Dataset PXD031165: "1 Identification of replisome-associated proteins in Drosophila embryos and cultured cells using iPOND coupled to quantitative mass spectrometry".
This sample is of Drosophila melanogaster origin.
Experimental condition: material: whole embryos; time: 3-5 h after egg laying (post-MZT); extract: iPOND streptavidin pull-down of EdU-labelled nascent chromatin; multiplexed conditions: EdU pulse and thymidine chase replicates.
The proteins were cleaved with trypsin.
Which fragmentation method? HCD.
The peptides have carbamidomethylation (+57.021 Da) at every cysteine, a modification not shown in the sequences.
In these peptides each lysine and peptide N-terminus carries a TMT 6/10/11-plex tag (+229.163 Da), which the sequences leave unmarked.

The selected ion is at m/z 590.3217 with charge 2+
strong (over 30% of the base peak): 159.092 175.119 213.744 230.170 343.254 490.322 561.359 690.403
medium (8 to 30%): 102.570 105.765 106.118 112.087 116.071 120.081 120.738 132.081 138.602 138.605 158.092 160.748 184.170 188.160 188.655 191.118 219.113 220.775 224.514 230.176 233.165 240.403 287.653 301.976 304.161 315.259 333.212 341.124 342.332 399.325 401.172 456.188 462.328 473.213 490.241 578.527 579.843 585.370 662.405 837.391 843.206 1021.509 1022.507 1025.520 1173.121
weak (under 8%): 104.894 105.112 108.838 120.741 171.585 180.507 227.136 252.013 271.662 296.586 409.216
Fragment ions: immonium R-NH3 (112.087), immonium F (120.081), y1-NH3 (158.092), immonium W (159.092), y1 (175.119), internal FA-CO (191.118), internal FA (219.113), tag ion (230.170), y2 (304.161), a1 (315.259), b1 (343.254), a2 (462.328), y3-NH3 (473.213), y3 (490.241), b2 (490.322), b3 (561.359), a4 (662.405), b4 (690.403), y6 (837.391)
Peptide: LFAEWER, probability 99%
Formula: C53[13C]4H83N12[15N]O14 | Calculated monoisotopic mass: 1178.6287 Da | Error: +0.1 ppm | Bond coverage: 6 of 6 | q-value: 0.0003 | Precursor neutral mass: 1178.629 Da